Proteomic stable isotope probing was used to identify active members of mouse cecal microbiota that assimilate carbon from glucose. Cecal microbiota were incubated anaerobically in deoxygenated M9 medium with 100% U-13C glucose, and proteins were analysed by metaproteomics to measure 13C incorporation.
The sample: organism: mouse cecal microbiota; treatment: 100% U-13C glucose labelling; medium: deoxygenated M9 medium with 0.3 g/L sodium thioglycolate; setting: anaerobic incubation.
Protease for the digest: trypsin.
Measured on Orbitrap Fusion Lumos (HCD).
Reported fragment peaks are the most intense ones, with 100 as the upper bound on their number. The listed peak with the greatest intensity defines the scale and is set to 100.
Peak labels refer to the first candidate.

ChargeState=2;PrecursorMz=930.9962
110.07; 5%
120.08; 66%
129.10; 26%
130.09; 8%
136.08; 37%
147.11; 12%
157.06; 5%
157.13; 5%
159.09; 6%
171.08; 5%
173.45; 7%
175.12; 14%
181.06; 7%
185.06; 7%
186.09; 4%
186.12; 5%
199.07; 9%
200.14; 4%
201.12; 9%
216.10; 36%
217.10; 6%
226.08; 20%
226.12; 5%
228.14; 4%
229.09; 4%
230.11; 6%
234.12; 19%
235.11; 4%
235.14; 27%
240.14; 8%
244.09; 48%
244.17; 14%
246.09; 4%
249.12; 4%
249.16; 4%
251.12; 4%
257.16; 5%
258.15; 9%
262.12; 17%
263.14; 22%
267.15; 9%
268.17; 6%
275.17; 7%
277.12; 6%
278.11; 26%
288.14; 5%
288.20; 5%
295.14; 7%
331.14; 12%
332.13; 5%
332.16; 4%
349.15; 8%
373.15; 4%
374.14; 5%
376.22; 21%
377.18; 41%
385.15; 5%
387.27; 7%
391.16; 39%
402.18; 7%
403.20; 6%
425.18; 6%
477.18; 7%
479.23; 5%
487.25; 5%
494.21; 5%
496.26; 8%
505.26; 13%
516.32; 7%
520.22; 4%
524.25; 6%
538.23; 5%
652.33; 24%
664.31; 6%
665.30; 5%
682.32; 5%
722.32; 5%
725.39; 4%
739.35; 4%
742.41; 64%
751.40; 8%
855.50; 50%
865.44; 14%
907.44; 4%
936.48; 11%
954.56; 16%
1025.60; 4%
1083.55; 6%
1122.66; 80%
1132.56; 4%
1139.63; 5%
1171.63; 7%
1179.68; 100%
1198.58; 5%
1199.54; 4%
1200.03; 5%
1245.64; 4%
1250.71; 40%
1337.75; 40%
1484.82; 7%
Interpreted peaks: imm F 120.08 | imm Y 136.08 | y1 175.12 | internal-SAG 216.10 | internal-FS-H2O 217.10 | internal-AGP 226.12 | internal-NF-CO 234.12 | internal-FS 235.11 | a2 235.14 | internal-NF 262.12 | b2 263.14 | internal-PAV 268.17 | internal-YN 278.11 | y2 288.20 | internal-NFS-H2O 331.14 | internal-NFS 349.15 | b3 377.18 | y3 387.27 | internal-YNF 425.18 | a4 496.26 | y4 516.32 | b4 524.25 | b6-H2O 664.31 | b6 682.32 | b7-NH3 722.32 | y6-NH3 725.39 | b7 739.35 | y6 742.41 | y7 855.50 | b9 907.44 | y8 954.56 | y9 1025.60 | y10 1122.66 | y11 1179.68 | y12 1250.71 | y13 1337.75 | y14 1484.82
Plausible peptides:
* VYNFSAGPAVLPEEVLR (high, 99%)
Calculated mass: 1859.9781 Da; Bonds covered: 14 of 16; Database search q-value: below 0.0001; Order not shown by the fragments: V1-Y2, P12-E13